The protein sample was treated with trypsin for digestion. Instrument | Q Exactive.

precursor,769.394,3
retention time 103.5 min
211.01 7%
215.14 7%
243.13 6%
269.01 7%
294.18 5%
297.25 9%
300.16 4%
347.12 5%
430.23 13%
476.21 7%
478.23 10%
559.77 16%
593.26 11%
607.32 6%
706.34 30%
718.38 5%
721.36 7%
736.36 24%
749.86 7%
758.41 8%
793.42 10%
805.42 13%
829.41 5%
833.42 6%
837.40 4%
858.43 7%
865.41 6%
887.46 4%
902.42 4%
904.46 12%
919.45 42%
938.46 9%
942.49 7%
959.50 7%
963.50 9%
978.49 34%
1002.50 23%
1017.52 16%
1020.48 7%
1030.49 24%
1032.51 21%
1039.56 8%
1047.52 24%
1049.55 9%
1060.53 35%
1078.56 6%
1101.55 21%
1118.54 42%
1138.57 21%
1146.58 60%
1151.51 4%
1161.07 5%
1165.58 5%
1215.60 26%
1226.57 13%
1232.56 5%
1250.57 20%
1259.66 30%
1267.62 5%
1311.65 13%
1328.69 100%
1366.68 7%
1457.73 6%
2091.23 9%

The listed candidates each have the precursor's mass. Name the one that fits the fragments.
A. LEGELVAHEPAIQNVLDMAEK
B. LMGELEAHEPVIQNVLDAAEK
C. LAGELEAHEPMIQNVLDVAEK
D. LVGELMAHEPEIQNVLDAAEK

(A)
Matched b and y ions stand at 15 for A, 2 for B, 2 for C and 3 for D.

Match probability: 0.99
Peak identities: 215.14 -> a2, 243.13 -> b2, 300.16 -> b3, 478.23 -> y4, 593.26 -> y5, 607.32 -> y11-18^2+, 706.34 -> y6, 805.42 -> y7, 833.42 -> y15^2+, 902.42 -> y8-17, 919.45 -> y8, 978.49 -> b9, 1030.49 -> y9-17, 1032.51 -> y19^2+, 1047.52 -> y9, 1146.58 -> b11, 1259.66 -> b12, 1311.65 -> y12-17, 1328.69 -> y12, 1457.73 -> y13